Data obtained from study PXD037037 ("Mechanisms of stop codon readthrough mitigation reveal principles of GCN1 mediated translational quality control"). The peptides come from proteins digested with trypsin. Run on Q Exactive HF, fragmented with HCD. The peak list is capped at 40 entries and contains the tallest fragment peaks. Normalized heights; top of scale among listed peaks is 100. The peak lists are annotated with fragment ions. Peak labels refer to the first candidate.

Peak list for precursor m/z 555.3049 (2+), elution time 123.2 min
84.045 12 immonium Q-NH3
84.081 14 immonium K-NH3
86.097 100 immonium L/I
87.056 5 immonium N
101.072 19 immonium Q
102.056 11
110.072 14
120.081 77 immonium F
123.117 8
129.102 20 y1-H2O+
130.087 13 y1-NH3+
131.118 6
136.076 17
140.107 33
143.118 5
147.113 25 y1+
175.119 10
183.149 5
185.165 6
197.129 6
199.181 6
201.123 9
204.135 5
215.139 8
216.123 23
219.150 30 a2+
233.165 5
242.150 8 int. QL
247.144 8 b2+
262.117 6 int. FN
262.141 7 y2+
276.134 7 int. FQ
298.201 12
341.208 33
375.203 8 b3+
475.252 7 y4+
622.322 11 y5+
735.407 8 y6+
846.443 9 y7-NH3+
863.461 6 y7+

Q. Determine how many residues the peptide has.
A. Number of residues: 9.

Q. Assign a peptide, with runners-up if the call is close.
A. VFQLFNVDK
P(correct): 99%

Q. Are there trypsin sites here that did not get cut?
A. There are none.